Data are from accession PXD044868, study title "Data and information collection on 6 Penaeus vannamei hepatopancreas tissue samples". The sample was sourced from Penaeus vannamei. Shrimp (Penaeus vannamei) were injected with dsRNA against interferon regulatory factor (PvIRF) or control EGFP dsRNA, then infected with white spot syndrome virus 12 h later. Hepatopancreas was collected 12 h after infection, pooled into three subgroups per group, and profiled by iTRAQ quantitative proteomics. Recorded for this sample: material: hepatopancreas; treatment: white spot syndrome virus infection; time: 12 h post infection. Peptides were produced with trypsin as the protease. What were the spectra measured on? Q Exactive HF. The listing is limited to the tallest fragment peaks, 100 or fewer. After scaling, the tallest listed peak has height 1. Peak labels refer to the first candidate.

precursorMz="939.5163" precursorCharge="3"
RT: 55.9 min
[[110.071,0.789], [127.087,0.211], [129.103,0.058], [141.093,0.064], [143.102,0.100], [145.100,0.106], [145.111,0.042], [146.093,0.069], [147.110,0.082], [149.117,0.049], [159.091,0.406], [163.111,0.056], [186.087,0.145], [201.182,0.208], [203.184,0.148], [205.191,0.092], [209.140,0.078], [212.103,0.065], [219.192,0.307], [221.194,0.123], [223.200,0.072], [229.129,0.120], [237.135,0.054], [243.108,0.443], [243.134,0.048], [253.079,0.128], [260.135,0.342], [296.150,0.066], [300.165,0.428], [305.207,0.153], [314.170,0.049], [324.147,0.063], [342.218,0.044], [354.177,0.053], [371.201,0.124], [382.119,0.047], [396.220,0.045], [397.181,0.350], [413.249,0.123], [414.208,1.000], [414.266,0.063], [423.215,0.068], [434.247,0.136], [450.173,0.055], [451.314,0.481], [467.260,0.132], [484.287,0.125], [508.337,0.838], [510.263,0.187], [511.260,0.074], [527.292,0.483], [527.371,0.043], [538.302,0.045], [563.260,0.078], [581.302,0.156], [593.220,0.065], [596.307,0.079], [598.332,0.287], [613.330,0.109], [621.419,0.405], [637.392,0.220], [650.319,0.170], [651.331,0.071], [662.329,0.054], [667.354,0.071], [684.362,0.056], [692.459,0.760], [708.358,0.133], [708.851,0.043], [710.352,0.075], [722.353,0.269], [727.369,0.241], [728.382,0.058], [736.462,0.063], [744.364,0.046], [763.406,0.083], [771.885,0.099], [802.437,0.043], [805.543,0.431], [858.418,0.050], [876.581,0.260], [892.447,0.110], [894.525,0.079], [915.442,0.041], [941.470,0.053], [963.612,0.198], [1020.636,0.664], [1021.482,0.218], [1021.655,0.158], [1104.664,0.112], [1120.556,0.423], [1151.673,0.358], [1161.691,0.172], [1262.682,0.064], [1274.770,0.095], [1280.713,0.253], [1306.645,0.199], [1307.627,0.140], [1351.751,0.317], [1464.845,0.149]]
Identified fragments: 451.314 -> y1; 637.392 -> y2; 736.462 -> y3; 894.525 -> y5; 1104.664 -> y7; 1161.691 -> y8; 1274.770 -> y9; 434.247 -> b1; 650.319 -> b3; 763.406 -> b4; 892.447 -> b5; 1021.482 -> b6; 1120.556 -> b7; 1306.645 -> b8; 722.353 -> b9^2+; 771.885 -> b10^2+; 110.071 -> immonium H; 159.091 -> immonium W
Candidate: [+304.2054]-ETDLEEVWHVIGPIGTVWK[+304.2054] [0.99]
Molecular formula: C117[13C]14H202N30[15N]2O36
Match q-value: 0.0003
Precursor neutral mass: 2815.527 Da